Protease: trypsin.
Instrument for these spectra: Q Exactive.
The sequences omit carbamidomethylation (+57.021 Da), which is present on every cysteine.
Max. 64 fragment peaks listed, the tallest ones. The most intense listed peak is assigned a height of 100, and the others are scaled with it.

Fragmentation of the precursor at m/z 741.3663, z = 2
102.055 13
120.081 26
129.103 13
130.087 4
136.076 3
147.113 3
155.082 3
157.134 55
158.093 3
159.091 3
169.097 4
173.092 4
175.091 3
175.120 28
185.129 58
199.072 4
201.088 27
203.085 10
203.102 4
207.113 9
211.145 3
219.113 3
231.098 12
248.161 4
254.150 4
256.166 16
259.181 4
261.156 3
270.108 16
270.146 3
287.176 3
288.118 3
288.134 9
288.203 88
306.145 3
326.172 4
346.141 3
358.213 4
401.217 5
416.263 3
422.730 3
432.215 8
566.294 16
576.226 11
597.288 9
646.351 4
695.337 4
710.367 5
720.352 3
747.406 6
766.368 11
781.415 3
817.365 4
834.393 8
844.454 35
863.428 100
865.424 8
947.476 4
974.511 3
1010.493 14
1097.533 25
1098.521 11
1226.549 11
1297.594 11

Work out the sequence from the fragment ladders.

Since the precursor at m/z 741.3663 has charge 2+, its neutral mass is 1480.718 Da.

y series, read from the C-terminus, starting from water plus a proton (19.018):
y1 175.120: +156.102 = R
y2 288.203: +113.083 = L/I
y4 566.294: +278.091 = a gap that could be D + Y, or F + M, or M + M(+15.99)
y5 695.337: +129.043 = E
y6 766.368: +71.031 = A
y7 863.428: +97.060 = P
y8 1010.493: +147.065 = F
y9 1097.533: +87.040 = S
y11 1297.594: +200.061 = a gap that could be A + E
Spacing between the final y ion and MH+: 184.13 = a gap that could be A + L/I

b series, read from the N-terminus, starting from a proton (1.007):
b2 185.129: +184.122 = a gap that could be A + L/I
b3 256.166: +71.037 = A

Across the two ladders, b 256.166 to the complement of y 1097.533: 129.03 = E

These steps get as far as [184.122]AESFPAE[278.091]LR, leaving the gaps open. Each L may be isoleucine.

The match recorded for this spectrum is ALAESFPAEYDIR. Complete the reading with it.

184.122 Da is AL, whose residues add up to 184.121.
278.091 Da is YD, whose residues add up to 278.090.
Its calculated mass is 1480.720 Da, and the precursor gives 1480.718.

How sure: secure
Peak labels: 102.055 E immonium, 120.081 F immonium, 136.076 Y immonium, 157.134 a2, 158.093 y1-NH3, 169.097 internal-PA, 173.092 internal-AE-CO, 175.120 y1, 185.129 b2, 201.088 internal-AE, 256.166 b3, 270.108 internal-AES-H2O, 288.118 internal-AES, 288.203 y2, 432.215 y7²⁺, 566.294 y4, 695.337 y5, 766.368 y6, 863.428 y7, 1010.493 y8, 1097.533 y9, 1297.594 y11